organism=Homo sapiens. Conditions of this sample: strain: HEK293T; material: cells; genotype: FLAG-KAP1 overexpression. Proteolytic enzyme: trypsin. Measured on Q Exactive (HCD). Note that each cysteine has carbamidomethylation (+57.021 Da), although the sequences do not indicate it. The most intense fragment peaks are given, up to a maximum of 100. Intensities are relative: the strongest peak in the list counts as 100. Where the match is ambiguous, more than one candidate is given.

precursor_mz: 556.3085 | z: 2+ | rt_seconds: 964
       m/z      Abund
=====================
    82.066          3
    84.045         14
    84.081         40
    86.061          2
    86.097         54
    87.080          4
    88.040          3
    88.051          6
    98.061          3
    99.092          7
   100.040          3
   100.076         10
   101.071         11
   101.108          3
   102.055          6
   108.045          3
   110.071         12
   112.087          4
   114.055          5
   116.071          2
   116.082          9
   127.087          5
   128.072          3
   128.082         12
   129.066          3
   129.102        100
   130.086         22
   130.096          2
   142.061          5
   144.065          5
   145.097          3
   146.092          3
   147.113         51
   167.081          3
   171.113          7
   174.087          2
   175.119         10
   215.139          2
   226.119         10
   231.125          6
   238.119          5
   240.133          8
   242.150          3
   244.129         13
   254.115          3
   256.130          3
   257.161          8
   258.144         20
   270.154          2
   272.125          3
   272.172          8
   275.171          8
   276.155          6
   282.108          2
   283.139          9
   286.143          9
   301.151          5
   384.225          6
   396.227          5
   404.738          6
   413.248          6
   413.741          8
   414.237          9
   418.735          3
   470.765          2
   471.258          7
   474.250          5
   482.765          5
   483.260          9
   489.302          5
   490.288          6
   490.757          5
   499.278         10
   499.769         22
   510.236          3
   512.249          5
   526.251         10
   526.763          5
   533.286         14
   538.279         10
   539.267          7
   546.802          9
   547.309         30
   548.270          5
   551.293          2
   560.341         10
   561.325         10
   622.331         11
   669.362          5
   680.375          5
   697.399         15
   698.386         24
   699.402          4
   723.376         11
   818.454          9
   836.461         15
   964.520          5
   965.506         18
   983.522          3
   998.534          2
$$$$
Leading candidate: LGDKHATLQ[Deamidated]K
Estimated confidence: 98%
Calculated monoisotopic mass: 1110.6033 Da | Backbone bonds with an ion: 9 of 9 | Species: Homo sapiens
Fragment matches:
mz,ion
84.08,imm(K-NH3)
86.10,imm(L/I)
88.04,imm(D)
101.11,imm(K)
110.07,imm(H)
129.10,y_1-H2O
130.09,y_1-NH3
147.11,y_1
171.11,b_2
215.14,int TL
244.13,int DK
258.14,a_3
276.16,y_2
286.14,b_3
301.15,int GDK
396.23,b_4-H2O
404.74,y_7-H2O(2+)
413.74,y_7(2+)
414.24,b_4
418.74,b_8(2+)
471.26,y_8(2+)
474.25,b_9-H2O(2+)
483.26,b_9(2+)
490.29,y_4
490.76,y_9-H2O(2+)
499.77,y_9(2+)
533.29,b_5-H2O
547.31,precursor-H2O(2+)
551.29,b_5
561.33,y_5
622.33,b_6
680.38,y_6-H2O
698.39,y_6
723.38,b_7
818.45,b_8-H2O
836.46,b_8
965.51,b_9
998.53,y_9